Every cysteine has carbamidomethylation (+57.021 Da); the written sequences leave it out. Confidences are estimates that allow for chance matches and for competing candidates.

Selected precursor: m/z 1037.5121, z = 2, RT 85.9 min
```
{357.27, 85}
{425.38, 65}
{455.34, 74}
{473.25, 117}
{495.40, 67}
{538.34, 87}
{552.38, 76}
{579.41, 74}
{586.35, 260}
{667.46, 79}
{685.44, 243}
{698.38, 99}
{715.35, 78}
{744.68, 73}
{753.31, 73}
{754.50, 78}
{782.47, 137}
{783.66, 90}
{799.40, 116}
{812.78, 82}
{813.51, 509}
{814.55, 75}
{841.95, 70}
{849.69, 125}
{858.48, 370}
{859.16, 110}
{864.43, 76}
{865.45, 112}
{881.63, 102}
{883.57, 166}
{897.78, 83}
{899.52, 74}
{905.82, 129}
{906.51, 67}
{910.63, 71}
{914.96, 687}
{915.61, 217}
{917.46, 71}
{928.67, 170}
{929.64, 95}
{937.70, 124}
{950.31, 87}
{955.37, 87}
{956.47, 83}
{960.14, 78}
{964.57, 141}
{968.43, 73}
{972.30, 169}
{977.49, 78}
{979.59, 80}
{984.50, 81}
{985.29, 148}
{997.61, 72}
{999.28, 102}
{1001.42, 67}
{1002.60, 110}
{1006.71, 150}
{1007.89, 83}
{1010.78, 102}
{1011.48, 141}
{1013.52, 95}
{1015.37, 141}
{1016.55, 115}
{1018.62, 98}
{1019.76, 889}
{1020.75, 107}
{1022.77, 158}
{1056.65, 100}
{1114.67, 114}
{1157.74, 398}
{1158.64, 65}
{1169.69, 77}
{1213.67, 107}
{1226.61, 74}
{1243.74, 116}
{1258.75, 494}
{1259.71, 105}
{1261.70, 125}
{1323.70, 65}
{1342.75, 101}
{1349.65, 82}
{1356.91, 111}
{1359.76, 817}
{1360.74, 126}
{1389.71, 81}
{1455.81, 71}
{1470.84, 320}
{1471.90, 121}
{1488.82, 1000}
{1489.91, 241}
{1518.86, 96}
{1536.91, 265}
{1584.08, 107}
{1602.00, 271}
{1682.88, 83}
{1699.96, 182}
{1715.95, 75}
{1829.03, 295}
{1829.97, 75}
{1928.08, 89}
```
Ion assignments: 538.34 (y4); 685.44 (y5); 813.51 (y6); 928.67 (y7); 1056.65 (y8); 1157.74 (y9); 579.41 (y9++); 1258.75 (y10); 1359.76 (y11); 1488.82 (y12); 1602.00 (y13); 1715.95 (y14); 858.48 (y14++); 972.30 (y16++); 473.25 (b4); 586.35 (b5); 715.35 (b6); 917.46 (b8); 1018.62 (b9); 1261.70 (b11); 1389.71 (b12); 1536.91 (b13); 1699.96 (b14); 1928.08 (b16); 964.57 (b16++); 357.27 (y3-H2O); 667.46 (y5-H2O); 910.63 (y7-H2O); 1342.75 (y11-NH3); 455.34 (b4-H2O); 698.38 (b6-NH3); 799.40 (b7-NH3); 899.52 (b8-H2O); 1001.42 (b9-NH3); 1243.74 (b11-H2O); 1518.86 (b13-H2O); 1682.88 (b14-NH3); 914.96 (y15++ or b15++); 1829.03 (y15 or b15); 814.55 (y6 M+1); 929.64 (y7 M+1); 1158.64 (y9 M+1); 1259.71 (y10 M+1); 1360.74 (y11 M+1); 1489.91 (y12 M+1)
Best hit: MNLNIETTTQDKFYEVK
Probability correct: 99%
Molecular formula: C91H144N22O31S | Theoretical neutral mass: 2073.0089 Da | Mass error: +0.4 ppm | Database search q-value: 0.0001 | Protein match: Anti-sigma-B factor antagonist (rsbV, P66837)

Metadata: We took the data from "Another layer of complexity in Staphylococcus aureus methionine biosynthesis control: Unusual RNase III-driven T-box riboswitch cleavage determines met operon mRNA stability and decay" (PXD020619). The sample comes from Staphylococcus aureus subsp. aureus str. Newman. Protease: trypsin. Ions fragmented via CID. Expect fragment mass errors of up to 0.5 m/z.